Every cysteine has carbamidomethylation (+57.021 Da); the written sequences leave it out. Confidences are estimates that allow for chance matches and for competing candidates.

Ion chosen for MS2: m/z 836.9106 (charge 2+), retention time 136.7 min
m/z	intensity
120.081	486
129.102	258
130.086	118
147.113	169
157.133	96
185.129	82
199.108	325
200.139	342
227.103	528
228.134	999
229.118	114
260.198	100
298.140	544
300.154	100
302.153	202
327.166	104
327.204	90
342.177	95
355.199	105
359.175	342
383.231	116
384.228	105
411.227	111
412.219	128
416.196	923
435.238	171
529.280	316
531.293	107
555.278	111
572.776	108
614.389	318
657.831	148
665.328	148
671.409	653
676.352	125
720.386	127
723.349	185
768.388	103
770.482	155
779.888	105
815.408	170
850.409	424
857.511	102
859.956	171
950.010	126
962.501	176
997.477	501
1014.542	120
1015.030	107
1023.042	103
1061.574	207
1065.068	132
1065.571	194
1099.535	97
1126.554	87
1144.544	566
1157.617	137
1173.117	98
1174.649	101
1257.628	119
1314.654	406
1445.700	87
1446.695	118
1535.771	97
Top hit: (+43.01)-ALMGLFFGQTECKK (85%)
Precursor mass error: -2.8 ppm
Matched intensity: 53%
Cleavages seen: 10 of 13
From protein: enoyl-CoA hydratase (NEMVEDRAFT_v1g189124, A7SF39)
Residues: 349-362
Fragment annotation: {"147.113": "y1", "435.238": "y3", "665.328": "y5", "850.409": "y7", "997.477": "y8", "1144.544": "y9", "572.776": "y9++", "1257.628": "y10", "1314.654": "y11", "657.831": "y11++", "1445.700": "y12", "723.349": "y12++", "779.888": "y13++", "228.134": "b2", "359.175": "b3", "416.196": "b4", "529.280": "b5", "676.352": "b6", "129.102": "y1-H2O", "130.086": "y1-NH3", "200.139": "a2", "302.153": "internal-LMG", "120.081": "imm. F", "1446.695": "y12 13C"}

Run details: The specimen is from Nematostella vectensis. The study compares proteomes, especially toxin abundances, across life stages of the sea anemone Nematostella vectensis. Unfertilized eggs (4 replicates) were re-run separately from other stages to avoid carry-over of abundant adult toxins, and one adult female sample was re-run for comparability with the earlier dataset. The proteins were cleaved with trypsin. Instrument = Q Exactive; fragmentation = HCD.